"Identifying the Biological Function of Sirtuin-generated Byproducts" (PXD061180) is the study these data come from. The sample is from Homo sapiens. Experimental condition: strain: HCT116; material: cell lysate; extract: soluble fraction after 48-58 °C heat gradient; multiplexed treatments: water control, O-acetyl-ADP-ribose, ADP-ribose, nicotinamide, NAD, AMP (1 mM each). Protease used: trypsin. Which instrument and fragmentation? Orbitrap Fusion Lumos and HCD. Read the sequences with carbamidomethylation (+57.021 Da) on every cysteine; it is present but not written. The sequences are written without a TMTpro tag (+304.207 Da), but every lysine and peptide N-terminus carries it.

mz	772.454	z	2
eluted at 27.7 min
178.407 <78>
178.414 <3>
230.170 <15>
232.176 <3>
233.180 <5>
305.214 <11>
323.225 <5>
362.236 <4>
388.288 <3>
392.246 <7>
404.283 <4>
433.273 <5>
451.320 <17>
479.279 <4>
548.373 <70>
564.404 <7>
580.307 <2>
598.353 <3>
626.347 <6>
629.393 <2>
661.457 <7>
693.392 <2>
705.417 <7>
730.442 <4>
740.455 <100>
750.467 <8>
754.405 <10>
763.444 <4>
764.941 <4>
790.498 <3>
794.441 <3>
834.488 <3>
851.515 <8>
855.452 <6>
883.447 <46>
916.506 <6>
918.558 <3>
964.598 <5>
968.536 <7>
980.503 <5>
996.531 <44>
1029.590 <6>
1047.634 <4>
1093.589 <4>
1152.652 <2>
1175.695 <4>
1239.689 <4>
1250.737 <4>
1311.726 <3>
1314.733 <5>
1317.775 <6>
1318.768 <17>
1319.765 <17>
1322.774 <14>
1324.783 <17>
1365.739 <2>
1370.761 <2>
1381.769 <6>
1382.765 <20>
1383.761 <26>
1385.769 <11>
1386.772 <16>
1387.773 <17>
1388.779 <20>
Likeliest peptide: SSFQEIPK - very high
Modified residues: only the fixed ones
Molecular formula: C58[13C]14H116N12[15N]4O20
Calculated mass: 1542.8903 Da
Bonds covered: 7 of 7
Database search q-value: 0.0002
Protein match: EF-hand calcium-binding domain-containing protein 14 (EFCAB14, O75071)
Protein positions: 118-125
Taxon: Homo sapiens
Order not fixed by the main ion series: none
Peak identities: cleaved tag (305.214) | b1+ (392.246) | y1+ (451.320) | b2+ (479.279) | y2+ (548.373) | a3+ (598.353) | b3+ (626.347) | y3+ (661.457) | b4+ (754.405) | prec-H2O++ (763.444) | y4+ (790.498) | a5+ (855.452) | b5+ (883.447) | y5+ (918.558) | a6+ (968.536) | b6+ (996.531) | b7+ (1093.589) | y7+ (1152.652)